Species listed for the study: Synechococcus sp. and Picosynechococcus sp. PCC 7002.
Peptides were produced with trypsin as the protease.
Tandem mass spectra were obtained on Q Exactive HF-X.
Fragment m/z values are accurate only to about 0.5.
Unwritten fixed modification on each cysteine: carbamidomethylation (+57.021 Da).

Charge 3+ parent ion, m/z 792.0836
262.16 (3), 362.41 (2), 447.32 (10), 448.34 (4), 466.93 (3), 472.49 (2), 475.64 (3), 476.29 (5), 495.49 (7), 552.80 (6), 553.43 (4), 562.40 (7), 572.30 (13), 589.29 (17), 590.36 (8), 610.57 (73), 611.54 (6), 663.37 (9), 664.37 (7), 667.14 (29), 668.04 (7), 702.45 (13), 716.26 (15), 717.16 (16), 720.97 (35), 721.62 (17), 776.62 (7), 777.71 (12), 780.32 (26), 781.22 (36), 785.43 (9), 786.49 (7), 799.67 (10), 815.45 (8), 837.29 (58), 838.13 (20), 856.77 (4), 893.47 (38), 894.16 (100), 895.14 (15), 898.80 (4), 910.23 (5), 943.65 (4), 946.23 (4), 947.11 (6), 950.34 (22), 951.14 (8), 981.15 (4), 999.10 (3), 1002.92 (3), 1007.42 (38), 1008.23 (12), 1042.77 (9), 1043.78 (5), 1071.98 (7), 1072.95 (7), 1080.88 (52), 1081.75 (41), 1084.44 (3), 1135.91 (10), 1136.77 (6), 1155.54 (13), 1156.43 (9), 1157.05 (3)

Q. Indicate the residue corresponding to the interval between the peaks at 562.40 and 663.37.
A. The gap is 100.97, which matches threonine (T), residue mass 101.05.

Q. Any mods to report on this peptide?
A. No reportable modification.

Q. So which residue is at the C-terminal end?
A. Arginine (R).

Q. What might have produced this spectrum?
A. EVFNVLLQVLDDGRITDSQGR 0.99

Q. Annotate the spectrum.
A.
mz,ion
447.32,y4+
466.93,y8++
495.49,y9++
562.40,y5+
572.30,b5-NH3+
589.29,b5+
590.36,b5+ iso1
610.57,y11++
663.37,y6+
667.14,y12++ or y18+++
702.45,b6+
716.26,y13++ or y19+++
780.32,y14++
815.45,b7+
837.29,y15++
856.77,b15++
893.47,y16++
1042.77,b9+
1043.78,b9+ iso1
1071.98,b19++
1155.54,b10+
1156.43,b10+ iso1